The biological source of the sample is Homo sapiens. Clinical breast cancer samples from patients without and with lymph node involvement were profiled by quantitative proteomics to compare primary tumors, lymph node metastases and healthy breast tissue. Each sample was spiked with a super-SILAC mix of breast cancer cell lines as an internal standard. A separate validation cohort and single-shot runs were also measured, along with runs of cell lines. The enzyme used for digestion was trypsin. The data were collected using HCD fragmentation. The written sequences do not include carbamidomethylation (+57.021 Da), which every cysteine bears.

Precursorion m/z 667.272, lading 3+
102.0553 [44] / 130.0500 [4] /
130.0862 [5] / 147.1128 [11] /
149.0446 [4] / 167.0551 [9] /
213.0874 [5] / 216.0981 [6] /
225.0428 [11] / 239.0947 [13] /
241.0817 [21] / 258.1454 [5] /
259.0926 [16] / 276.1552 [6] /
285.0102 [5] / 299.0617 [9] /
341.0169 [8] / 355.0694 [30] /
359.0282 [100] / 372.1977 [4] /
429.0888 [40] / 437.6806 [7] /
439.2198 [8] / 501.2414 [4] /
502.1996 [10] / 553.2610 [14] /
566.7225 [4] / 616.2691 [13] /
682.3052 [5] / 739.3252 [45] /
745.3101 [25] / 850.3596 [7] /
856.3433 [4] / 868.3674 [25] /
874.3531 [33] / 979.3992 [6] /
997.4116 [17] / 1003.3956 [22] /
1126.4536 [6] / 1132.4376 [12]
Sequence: SQREDEEEEEGENYQ(deam)K
Match probability: 99%
Mods: deamidation on Q15 | Molecular formula: C79H118N22O39 | Calculated mass: 1998.7927 Da | Share of listed intensity explained: 62% | Bonds covered: 14 of 15 | Protein: Secretogranin-1 (CHGB, P05060) | Residues: 160-175 | Protein's organism: Homo sapiens | Precursor neutral mass: 1998.794 Da
What each peak is: 147.1128 [y1] | 276.1552 [y2] | 439.2198 [y3] | 553.2610 [y4] | 682.3052 [y5] | 739.3252 [y6] | 868.3674 [y7] | 997.4116 [y8] | 1126.4536 [y9] | 216.0981 [b2] | 372.1977 [b3] | 501.2414 [b4] | 616.2691 [b5] | 745.3101 [b6] | 874.3531 [b7] | 437.6806 [b7^2] | 1003.3956 [b8] | 502.1996 [b8^2] | 1132.4376 [b9] | 566.7225 [b9^2] | 130.0862 [y1-NH3] | 258.1454 [y2-H2O] | 850.3596 [y7-H2O] | 979.3992 [y8-H2O] | 856.3433 [b7-H2O] | 241.0817 [internal-EE-H2O] | 259.0926 [internal-EE] | 102.0553 [immonium E]